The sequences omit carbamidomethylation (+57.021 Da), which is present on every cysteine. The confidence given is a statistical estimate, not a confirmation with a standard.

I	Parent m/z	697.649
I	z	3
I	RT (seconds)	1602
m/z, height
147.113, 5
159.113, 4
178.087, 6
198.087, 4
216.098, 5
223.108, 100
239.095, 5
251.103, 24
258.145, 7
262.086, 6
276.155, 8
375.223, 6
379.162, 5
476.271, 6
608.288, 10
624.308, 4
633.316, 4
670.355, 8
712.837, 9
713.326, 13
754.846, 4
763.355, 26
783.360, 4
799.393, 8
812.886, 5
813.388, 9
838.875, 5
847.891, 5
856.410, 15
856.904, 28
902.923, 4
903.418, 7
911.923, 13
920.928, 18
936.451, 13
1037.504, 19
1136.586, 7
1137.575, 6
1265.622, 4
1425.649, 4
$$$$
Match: SYQSVTCQ(+0.98)VTHEGHTVEK
Match probability: 95%
Modified residues: deamidation on Q8
Molecular formula: C87H135N25O33S
Monoisotopic mass: 2089.9375 Da
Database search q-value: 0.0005
Neutral mass: 2089.925 Da
Order not fixed by the main ion series: S1-Y2, V5-T6, G13-H14
Labelled peaks:
y1 147.113
internal-QS-18 198.087
internal-QS 216.098
a2 223.108
b2 251.103
y2-18 258.145
internal-TC 262.086
y2 276.155
y3 375.223
b3 379.162
y4 476.271
y11-18^2+ 624.308
y11^2+ 633.316
y6 670.355
y12^2+ 713.326
y13-18^2+ 754.846
y7 799.393
y14^2+ 813.388
y15-18^2+ 847.891
y15^2+ 856.904
y16-18^2+ 911.923
y16^2+ 920.928
y8 936.451
y9 1037.504
y10 1136.586
y11 1265.622
y12 1425.649

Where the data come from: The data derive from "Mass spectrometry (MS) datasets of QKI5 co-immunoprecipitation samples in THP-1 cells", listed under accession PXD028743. Organism of origin: Homo sapiens. Sample conditions: strain: THP-1; material: nuclear lysate; treatment: IgG control immunoprecipitation. Proteolysis: trypsin. Fragmentation was carried out by HCD, with Q Exactive as the instrument.